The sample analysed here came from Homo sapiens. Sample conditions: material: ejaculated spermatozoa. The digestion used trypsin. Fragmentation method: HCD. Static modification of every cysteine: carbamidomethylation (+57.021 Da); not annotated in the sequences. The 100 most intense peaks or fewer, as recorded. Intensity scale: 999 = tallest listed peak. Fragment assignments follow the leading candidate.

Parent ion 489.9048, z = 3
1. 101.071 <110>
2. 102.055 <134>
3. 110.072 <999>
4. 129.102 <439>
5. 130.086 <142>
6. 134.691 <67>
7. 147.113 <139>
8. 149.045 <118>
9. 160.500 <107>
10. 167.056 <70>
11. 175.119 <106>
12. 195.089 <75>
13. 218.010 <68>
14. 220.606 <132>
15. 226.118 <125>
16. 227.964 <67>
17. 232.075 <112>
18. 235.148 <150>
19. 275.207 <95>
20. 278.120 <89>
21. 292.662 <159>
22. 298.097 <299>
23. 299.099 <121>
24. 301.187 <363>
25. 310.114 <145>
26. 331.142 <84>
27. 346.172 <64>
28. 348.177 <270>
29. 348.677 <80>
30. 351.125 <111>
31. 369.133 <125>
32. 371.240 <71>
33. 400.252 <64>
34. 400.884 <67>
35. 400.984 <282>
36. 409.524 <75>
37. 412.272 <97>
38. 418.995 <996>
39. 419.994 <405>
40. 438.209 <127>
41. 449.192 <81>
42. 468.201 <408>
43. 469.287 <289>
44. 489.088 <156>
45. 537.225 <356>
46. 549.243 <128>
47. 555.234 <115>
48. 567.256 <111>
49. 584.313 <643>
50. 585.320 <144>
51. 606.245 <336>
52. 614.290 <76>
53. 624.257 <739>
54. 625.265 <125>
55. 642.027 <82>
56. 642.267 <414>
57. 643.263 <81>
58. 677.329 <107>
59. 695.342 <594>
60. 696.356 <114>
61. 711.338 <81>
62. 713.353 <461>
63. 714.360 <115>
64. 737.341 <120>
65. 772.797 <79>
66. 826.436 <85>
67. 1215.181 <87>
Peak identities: E immonium 102.055 | H immonium 110.072 | y1-H2O 129.102 | y1-NH3 130.086 | y1 147.113 | internal GH 195.089 | internal CA 232.075 | y4++ 235.148 | y2 275.207 | b5++ 278.120 | y5++ 292.662 | b2 298.097 | b2 isotope 299.099 | internal N[+0.9840]GH 310.114 | internal CAV 331.142 | y6-H2O++ 348.177 | y6-H2O++ isotope 348.677 | b3-H2O 351.125 | b3 369.133 | y3 412.272 | internal N[+0.9840]GHK 438.209 | b4 468.201 | y4 469.287 | b5-H2O 537.225 | b5 555.234 | y5 584.313 | y5 isotope 585.320 | b6-H2O 624.257 | b6-H2O isotope 625.265 | b6 642.267 | y6-H2O 695.342 | y6 713.353 | y6 isotope 714.360 | b7-H2O 737.341 | y7 826.436
Shortlist:
  HCAVSSIEN[+0.9840]GHKK (confidence 99%)
Modifications: deamidation on N9 | Molecular formula: C60H98N20O21S | Mass error: -0.7 ppm | Taxon: Homo sapiens